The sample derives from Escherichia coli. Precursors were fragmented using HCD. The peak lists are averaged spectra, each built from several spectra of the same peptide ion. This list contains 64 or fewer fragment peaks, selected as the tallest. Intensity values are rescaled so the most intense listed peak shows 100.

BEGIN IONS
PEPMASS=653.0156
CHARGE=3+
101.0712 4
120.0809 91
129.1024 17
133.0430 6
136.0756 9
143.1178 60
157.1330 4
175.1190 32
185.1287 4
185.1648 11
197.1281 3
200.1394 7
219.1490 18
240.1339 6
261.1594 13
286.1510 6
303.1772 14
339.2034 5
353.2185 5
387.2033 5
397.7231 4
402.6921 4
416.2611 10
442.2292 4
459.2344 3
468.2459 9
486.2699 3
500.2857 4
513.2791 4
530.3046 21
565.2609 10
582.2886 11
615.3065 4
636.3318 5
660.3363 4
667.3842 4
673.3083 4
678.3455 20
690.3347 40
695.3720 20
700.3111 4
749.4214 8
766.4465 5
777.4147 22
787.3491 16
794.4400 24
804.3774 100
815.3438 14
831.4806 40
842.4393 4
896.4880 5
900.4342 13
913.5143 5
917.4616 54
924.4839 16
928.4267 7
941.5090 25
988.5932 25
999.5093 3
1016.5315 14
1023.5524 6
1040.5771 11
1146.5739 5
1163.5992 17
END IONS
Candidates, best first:
1) E[Glu->pyro-Glu]KLDNLVFVINC[Carbamidomethyl]NLQR | high
Theoretical neutral mass: 1956.0251 Da
Intensity explained: 70%
Residues the ladder does not order: E1-K2
Fragment matches: 101.0712 (imm(Q)); 120.0809 (imm(F)); 133.0430 (imm(C(cam))); 175.1190 (y1); 240.1339 (b2); 286.1510 (y2-NH3); 303.1772 (y2); 353.2185 (b3); 397.7231 (b7^2); 402.6921 (y6^2); 416.2611 (y3); 442.2292 (DNLV internal); 459.2344 (y7^2); 468.2459 (b4); 513.2791 (y4-NH3); 530.3046 (y4); 565.2609 (b5-NH3); 582.2886 (b5); 667.3842 (a6); 673.3083 (y5-NH3); 678.3455 (b6-NH3); 690.3347 (y5); 695.3720 (b6); 766.4465 (a7); 777.4147 (b7-NH3); 787.3491 (y6-NH3); 794.4400 (b7); 804.3774 (y6); 900.4342 (y7-NH3); 913.5143 (a8); 917.4616 (y7); 924.4839 (b8-NH3); 941.5090 (b8); 999.5093 (y8-NH3); 1016.5315 (y8); 1023.5524 (b9-NH3); 1040.5771 (b9); 1146.5739 (y9-NH3); 1163.5992 (y9)